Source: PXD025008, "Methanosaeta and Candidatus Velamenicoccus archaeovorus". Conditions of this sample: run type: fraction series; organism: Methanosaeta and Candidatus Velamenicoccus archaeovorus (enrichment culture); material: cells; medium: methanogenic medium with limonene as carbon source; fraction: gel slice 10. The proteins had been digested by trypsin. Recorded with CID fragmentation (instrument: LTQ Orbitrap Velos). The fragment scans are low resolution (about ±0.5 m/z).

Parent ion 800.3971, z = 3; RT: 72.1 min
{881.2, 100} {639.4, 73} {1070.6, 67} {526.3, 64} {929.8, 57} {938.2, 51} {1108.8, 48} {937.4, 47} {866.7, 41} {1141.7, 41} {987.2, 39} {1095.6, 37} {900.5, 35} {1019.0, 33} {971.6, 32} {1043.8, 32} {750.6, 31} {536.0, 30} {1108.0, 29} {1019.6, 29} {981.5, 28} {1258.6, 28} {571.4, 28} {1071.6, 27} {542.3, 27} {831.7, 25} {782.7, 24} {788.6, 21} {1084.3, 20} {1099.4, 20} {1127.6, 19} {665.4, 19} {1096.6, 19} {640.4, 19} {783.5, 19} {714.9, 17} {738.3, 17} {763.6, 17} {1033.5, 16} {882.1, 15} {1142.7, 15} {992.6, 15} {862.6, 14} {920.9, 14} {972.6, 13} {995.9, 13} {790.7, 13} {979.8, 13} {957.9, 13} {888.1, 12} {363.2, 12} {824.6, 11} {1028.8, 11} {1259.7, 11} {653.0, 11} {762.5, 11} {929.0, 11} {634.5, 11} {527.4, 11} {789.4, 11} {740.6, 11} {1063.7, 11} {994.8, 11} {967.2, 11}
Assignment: AIELDPNFAVAYNDAGVLYESK - 99%
Modified residues: none
Formula: C109H163N25O36
Mass error: +0.1 ppm
Share of listed intensity explained: 65%
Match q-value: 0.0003
Precursor neutral mass: 2398.169 Da
Fragment assignments: 363.2 = y3 | 526.3 = y4 | 527.4 = y4 13C | 542.3 = b5 | 571.4 = b11^2 | 639.4 = y5 or b6 | 653.0 = b12^2 | 665.4 = y12^2 | 714.9 = y13^2 | 738.3 = y6 | 750.6 = y14^2 | 831.7 = b16^2 | 866.7 = y8 | 881.2 = y16^2 or b17^2 | 900.5 = b8 | 929.8 = y17^2 | 937.4 = b18^2 | 971.6 = b9 | 972.6 = b9 13C | 981.5 = y9 | 987.2 = y18^2 | 1019.0 = b19^2 | 1043.8 = y19^2 | 1070.6 = b10 | 1071.6 = b10 13C | 1095.6 = y10 | 1096.6 = y10 13C | 1108.0 = y20^2 | 1141.7 = b11 | 1142.7 = b11 13C | 1258.6 = y11 | 1259.7 = y11 13C